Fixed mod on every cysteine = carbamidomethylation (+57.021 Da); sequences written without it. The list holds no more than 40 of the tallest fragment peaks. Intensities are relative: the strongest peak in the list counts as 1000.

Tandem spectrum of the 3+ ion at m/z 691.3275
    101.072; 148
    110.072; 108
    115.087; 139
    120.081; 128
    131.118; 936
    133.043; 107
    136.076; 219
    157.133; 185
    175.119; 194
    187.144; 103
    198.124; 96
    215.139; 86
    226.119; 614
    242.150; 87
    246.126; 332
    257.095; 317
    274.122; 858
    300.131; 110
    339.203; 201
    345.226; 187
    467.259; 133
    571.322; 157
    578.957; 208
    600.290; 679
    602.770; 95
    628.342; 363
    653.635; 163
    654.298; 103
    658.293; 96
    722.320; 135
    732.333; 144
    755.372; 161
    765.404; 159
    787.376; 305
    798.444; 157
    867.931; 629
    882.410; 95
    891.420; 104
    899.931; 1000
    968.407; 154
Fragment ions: y15++ (899.931); b2 (274.122); y15+++ (600.290); y15-CH4SO++ (867.931); int PQ (226.119); y6 (628.342); a2 (246.126); y13++ (787.376); Imm-Y (136.076); int PQL (339.203); y1 (175.119); y3 (345.226); y16+++ (653.635); y13-CH4SO++ (755.372); y7 (765.404); y5 (571.322); Imm-Q (101.072); y12-NH3++ (722.320); int PQLQ (467.259); Imm-H (110.072); Imm-C(cam) (133.043); y15-NH3++ (891.420); y11-NH3++ (658.293); int PQ-CO (198.124); y10++ (602.770); int QL (242.150)
Shortlist:
1. ICPQLQQYEM(ox)HGPEGLR 0.99
Formula: C88H138N26O28S2; Calculated mass: 2070.9615 Da; Precursor mass error: -0.4 ppm; Backbone bonds with an ion: 9 of 16; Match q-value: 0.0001; Observed mass: 2070.961 Da; Order not fixed by the main ion series: P3-Q4, L5-Q7, Y8-M10, P13-E14, G15-L16

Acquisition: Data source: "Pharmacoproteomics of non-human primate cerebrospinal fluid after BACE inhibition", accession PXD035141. The specimen is from Macaca mulatta. Pharmacoproteomics of rhesus macaque cerebrospinal fluid after a single oral dose of the BACE inhibitor MBI-4 or vehicle, to find in vivo BACE1 substrates. CSF was sampled before dosing and at 12 and 24 h after dosing, with three animals per dose level. CSF (50 µL) digested with LysC and trypsin by FASP, desalted on C18 STAGE tips. 1 µg peptides on EASY-nLC 1000, 50 cm C18 column, 270 min gradient, Q Exactive, top 10 fragmentation, label-free quantification. Sample conditions: material: cerebrospinal fluid. The sample was digested using trypsin. The instrument was Q Exactive, and the fragmentation method was HCD.